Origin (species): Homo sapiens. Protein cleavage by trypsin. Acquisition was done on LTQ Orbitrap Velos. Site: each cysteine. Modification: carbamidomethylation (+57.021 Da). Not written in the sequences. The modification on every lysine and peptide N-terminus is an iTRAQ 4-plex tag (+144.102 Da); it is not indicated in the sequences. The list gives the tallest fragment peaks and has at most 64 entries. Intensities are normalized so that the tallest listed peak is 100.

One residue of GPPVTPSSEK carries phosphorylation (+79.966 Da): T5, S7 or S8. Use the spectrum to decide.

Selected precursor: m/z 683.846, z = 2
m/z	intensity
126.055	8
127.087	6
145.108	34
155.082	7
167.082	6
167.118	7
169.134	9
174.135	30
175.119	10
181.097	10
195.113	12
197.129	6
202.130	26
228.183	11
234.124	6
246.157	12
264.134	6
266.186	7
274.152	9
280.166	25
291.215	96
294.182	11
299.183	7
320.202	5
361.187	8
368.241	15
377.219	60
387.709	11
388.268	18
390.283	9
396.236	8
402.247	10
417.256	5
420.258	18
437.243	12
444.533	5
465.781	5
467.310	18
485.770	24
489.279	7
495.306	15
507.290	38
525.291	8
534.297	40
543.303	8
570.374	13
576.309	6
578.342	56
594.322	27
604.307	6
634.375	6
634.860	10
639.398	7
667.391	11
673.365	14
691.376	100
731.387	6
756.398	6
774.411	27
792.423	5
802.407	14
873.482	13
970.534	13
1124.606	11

Modification site T5, peptide GPPVT(+79.97)PSSEK. T5 fits y4 at 594.322 and y5 at 691.376; the alternative, S7, fails to. T5 accounts for y3 at 507.290, y4 at 594.322 and y5 at 691.376, which S8 cannot do.

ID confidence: confident, 99%
Peaks accounted for:
145.11 → intact tag
167.12 → internal-PP-CO
169.13 → internal-PV-CO
174.14 → a1
195.11 → internal-PP
197.13 → internal-PV
202.13 → b1
291.22 → y1
294.18 → internal-PPV
299.18 → b2
368.24 → a3
387.71 → y6-H3PO4(2+)
396.24 → b3
402.25 → y2-H2O
420.26 → y2
437.24 → y7-H3PO4(2+)
467.31 → a4
485.77 → y8-H3PO4(2+)
489.28 → y3-H2O
495.31 → b4
507.29 → y3
534.30 → y9-H3PO4(2+)
576.31 → y4-H2O
578.34 → b5-H3PO4
594.32 → y4
634.86 → precursor-H3PO4(2+)
673.37 → y5-H2O
691.38 → y5
774.41 → y6-H3PO4
873.48 → y7-H3PO4
970.53 → y8-H3PO4